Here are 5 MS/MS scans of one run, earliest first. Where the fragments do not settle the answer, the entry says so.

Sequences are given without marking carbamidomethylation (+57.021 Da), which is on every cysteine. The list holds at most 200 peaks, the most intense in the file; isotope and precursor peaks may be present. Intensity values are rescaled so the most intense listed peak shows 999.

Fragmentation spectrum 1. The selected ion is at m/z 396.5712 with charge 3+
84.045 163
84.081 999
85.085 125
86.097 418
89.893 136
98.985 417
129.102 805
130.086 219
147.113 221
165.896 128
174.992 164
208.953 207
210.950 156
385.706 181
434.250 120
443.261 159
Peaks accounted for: 147.113 -> y1+ +K; 129.102 -> y1-H2O+; 130.086 -> y1-NH3+; 84.045 -> imm E-H2O; 84.081 -> imm K-NH3; 86.097 -> imm L/I; 85.085 -> imm K-NH3 M+1
Match: KLTVETGQLAK - low

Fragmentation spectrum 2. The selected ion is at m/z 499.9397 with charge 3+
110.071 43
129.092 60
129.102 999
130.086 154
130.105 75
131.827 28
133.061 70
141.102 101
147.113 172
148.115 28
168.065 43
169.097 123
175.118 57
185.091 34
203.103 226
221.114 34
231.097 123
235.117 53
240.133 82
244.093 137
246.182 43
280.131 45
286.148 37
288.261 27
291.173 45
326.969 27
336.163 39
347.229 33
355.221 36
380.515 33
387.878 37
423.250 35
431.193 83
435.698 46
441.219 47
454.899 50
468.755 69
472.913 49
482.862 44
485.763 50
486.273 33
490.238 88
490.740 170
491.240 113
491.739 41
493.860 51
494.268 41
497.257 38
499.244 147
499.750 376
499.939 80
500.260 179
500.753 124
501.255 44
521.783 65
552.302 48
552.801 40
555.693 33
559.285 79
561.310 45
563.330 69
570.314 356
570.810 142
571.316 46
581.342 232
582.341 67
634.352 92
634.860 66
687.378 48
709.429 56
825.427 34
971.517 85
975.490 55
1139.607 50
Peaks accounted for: 147.113 -> y1+ +K; 246.182 -> y2+ +V; 347.229 -> y3+ +T; 581.342 -> y5+ +PH; 291.173 -> y5++; 709.429 -> y6+ +K; 355.221 -> y6++; 971.517 -> y8+ +FD; 486.273 -> y8++; 521.783 -> y9++ +A; 1139.607 -> y10+ +P; 570.314 -> y10++; 634.352 -> y11++ +K; 231.097 -> b2+ +TE; 129.102 -> y1-H2O+; 130.086 -> y1-NH3+; 563.330 -> y5-H2O+; 561.310 -> y10-H2O++; 203.103 -> a2+; 494.268 -> precursor-NH3+++; 499.939 -> precursor+++; 336.163 -> int(PHT); 431.193 -> int(PAFD); 559.285 -> int(PAFDK); 110.071 -> imm H; 130.105 -> y1-H2O+ M+1; 148.115 -> y1+ M+1; 570.810 -> y10++ M+1; 571.316 -> y10++ M+2; 582.341 -> y5+ M+1
Match: TEKPAFDKPHTVK - high
Precursor error: -1.0 ppm
Backbone bonds with an ion: 9 of 12
Order taken from the database: T1-E2, F6-D7, P9-H10

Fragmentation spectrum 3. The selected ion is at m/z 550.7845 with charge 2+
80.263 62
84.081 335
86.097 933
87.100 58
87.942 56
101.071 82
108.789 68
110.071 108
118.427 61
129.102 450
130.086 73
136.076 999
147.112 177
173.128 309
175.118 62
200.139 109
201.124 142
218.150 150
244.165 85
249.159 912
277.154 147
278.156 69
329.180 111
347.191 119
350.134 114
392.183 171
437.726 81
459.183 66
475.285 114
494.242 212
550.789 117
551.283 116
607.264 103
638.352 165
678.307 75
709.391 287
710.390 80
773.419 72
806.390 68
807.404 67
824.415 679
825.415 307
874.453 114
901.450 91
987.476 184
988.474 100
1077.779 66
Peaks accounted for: 147.112 -> y1+ +K; 218.150 -> y2+ +A; 347.191 -> y3+ +E; 475.285 -> y4+ +K; 638.352 -> y5+ +Y; 709.391 -> y6+ +A; 824.415 -> y7+ +D; 987.476 -> y8+ +Y; 494.242 -> y8++; 277.154 -> b2+ +LY; 392.183 -> b3+ +D; 129.102 -> y1-H2O+; 130.086 -> y1-NH3+; 200.139 -> y2-H2O+; 201.124 -> y2-NH3+; 329.180 -> y3-H2O+; 806.390 -> y7-H2O+; 249.159 -> a2+; 350.134 -> int(YDA); 84.081 -> imm K-NH3; 86.097 -> imm L/I; 136.076 -> imm Y; 87.100 -> imm L/I M+1; 710.390 -> y6+ M+1; 825.415 -> y7+ M+1; 988.474 -> y8+ M+1
Match: LYDAYKEAK - high
Precursor error: -0.5 ppm
Backbone bonds with an ion: 8 of 8
Order taken from the database: none

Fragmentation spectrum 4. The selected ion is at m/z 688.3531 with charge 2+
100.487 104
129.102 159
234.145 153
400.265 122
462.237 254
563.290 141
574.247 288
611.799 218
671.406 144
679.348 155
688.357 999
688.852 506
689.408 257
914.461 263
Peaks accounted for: 234.145 -> y2+ +SK; 462.237 -> y4+ +PM; 563.290 -> y5+ +T; 914.461 -> b8+; 129.102 -> y1-H2O+; 679.348 -> precursor-H2O++; 688.357 -> precursor++; 688.852 -> precursor++ M+1
Match: NIRSEVNTPMSK - fairly high
Precursor error: -0.7 ppm
Backbone bonds with an ion: 3 of 11
Order taken from the database: N1-N7, P9-M10, S11-K12

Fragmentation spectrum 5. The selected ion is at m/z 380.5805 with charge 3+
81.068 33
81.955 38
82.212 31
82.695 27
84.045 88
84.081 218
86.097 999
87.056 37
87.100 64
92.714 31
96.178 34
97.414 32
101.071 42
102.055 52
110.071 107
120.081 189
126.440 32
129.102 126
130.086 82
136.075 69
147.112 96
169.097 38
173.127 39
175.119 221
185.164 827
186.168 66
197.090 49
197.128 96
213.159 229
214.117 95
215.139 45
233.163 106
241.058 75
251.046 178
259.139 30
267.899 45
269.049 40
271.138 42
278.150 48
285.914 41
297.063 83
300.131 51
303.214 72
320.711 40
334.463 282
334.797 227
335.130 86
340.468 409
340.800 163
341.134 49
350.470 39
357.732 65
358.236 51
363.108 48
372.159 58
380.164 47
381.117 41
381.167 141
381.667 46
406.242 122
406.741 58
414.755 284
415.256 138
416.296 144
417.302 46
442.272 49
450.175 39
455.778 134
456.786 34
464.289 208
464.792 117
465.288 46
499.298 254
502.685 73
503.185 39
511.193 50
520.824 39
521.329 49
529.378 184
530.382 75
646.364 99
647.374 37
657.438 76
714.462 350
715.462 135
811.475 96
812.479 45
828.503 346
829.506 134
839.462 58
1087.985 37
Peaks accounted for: 175.119 -> y1+ +R; 303.214 -> y2+ +K; 416.296 -> y3+ +L; 529.378 -> y4+ +L; 657.438 -> y5+ +Q; 714.462 -> y6+ +G; 357.732 -> y6++; 828.503 -> y7+ +N; 414.755 -> y7++; 464.289 -> y8++ +V; 520.824 -> y9++ +L; 213.159 -> b2+ +VL; 320.711 -> y5-NH3++; 811.475 -> y7-NH3+; 406.242 -> y7-NH3++; 455.778 -> y8-NH3++; 185.164 -> a2+; 214.117 -> int(VN); 271.138 -> int(VNG); 300.131 -> int(NGQ); 84.045 -> imm Q-NH3; 84.081 -> imm K-NH3; 86.097 -> imm L/I; 87.056 -> imm N; 101.071 -> imm Q; 87.100 -> imm L/I M+1; 186.168 -> a2+ M+1; 358.236 -> y6++ M+1; 406.741 -> y7-NH3++ M+1; 415.256 -> y7++ M+1; 417.302 -> y3+ M+1; 464.792 -> y8++ M+1; 521.329 -> y9++ M+1; 530.382 -> y4+ M+1; 715.462 -> y6+ M+1; 812.479 -> y7-NH3+ M+1; 829.506 -> y7+ M+1
Match: VLVNGQLLKR - high
Precursor error: +0.9 ppm
Backbone bonds with an ion: 9 of 9
Order taken from the database: none

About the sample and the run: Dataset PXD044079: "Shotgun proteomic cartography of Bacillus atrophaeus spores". The sample was taken from Bacillus atrophaeus ATCC 9372. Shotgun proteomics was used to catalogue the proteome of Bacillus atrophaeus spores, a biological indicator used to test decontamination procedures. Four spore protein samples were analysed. The sample: strain: ATCC 9372; material: spores; extract: SDS-PAGE single band, trypsin digest. Cleavage enzyme: trypsin. Spectrometer: Q Exactive HF.